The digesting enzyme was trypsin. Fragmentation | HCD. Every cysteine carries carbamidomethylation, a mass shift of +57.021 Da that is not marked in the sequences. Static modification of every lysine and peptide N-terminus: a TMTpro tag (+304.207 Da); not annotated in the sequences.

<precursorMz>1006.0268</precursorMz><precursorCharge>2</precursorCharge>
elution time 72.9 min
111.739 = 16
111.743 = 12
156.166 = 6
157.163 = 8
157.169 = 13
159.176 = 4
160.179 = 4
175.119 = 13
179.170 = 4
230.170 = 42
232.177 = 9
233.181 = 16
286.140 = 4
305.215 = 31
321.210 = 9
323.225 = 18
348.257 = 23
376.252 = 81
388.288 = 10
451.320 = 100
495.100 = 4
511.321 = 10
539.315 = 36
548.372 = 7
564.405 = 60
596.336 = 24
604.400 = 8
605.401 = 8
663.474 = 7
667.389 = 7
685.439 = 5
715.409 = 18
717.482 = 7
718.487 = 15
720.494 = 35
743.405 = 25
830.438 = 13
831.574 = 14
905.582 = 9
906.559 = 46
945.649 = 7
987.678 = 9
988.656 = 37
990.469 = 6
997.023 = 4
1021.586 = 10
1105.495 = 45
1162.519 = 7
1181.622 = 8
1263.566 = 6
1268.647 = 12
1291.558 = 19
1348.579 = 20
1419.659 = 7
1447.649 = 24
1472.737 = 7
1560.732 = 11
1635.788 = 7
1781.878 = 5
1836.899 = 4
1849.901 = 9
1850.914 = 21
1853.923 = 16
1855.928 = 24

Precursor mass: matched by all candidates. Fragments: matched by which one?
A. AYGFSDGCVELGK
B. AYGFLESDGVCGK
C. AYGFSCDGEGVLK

It is C, AYGFSCDGEGVLK. How many b and y ions does each candidate match? 12 for A, 9 for B and 22 for C.

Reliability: 99%
Ions assigned: 451.320 = y1; 376.252 = b1; 564.405 = y2; 906.559 = y6; 1105.495 = b7; 539.315 = b2; 720.494 = y4; 305.215 = tag ion; 743.405 = b4; 596.336 = b3; 1447.649 = b11; 348.257 = a1; 1348.579 = b10; 1291.558 = b9; 715.409 = a4; 830.438 = b5; 1268.647 = y9; 1560.732 = b12; 511.321 = a2; 1021.586 = y7; 1181.622 = y8; 1472.737 = y11; 1419.659 = a11; 663.474 = y3; 1162.519 = b8; 1635.788 = y12; 1263.566 = a9; 990.469 = b6; 997.023 = precursor-H2O 2+; 286.140 = internal EGV